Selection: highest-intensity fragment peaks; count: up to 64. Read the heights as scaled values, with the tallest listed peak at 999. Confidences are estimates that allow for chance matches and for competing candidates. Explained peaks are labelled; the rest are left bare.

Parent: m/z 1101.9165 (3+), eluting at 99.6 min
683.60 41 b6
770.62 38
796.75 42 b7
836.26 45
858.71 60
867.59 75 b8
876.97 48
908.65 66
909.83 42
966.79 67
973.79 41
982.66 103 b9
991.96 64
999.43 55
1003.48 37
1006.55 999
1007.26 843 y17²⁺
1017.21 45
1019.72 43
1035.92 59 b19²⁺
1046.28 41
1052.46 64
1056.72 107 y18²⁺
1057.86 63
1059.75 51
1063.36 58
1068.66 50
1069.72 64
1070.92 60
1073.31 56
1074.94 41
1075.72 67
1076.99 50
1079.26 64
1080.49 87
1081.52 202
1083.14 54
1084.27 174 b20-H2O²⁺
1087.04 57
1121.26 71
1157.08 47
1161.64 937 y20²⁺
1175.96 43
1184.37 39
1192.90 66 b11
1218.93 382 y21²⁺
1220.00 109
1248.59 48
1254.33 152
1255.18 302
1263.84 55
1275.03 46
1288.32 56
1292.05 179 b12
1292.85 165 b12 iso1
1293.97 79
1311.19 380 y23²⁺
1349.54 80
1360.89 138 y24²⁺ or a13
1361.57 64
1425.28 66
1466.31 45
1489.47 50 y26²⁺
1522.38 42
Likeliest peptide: LVNQEVLADPLVPPQ(deam)LTIKDFYMTDSISR
Certainty: likely
Observed mass: 3302.728 Da

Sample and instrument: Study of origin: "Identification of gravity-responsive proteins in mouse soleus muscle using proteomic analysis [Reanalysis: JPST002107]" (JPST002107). The sample was obtained from Mus musculus. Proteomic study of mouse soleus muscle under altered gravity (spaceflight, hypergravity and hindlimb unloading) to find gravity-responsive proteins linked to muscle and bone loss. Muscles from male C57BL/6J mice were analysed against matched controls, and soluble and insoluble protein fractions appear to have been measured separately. The protease used was trypsin. For these measurements the instrument was LTQ Orbitrap Elite and fragmentation was done by CID. Fragment m/z values are accurate only to about 0.5.